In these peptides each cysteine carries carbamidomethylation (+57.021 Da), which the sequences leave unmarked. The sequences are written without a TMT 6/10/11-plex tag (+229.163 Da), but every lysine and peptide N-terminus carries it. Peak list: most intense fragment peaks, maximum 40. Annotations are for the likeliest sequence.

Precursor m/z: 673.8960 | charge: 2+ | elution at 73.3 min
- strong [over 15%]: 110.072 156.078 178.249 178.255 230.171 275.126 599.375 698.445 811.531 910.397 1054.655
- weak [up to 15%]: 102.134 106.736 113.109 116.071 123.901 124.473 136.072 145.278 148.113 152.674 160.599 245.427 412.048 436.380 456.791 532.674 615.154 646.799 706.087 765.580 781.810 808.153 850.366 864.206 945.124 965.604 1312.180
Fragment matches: {"H immonium": 110.07, "y_1+": 156.08, "tag ion": 230.17, "y_2-H2O+": 275.13, "b_3+": 599.38, "b_4+": 698.45, "b_5+": 811.53, "b_7-H2O+": 965.60, "b_8+": 1054.66}
Suggested sequence: LQQVITAAHH
Certainty: very strong
Modifications: only the fixed ones
Calculated mass: 1345.7669 Da
Mass error: +7.8 ppm
Backbone bonds with an ion: 5 of 9
Protein match: Ribonuclease J (rnj, B8FQY7)
Position in protein: 236-245
Organism: Desulfitobacterium hafniense
Observed mass: 1345.777 Da

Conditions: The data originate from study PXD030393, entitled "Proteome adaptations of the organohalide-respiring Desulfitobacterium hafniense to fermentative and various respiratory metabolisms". Source organism: Desulfitobacterium hafniense DCB-2. Experimental condition: strain: DCB-2; material: cells; extract: OFF-Gel peptide fraction; fraction: 10. The protease used was trypsin. Instrument = Orbitrap Fusion Lumos; fragmentation = HCD.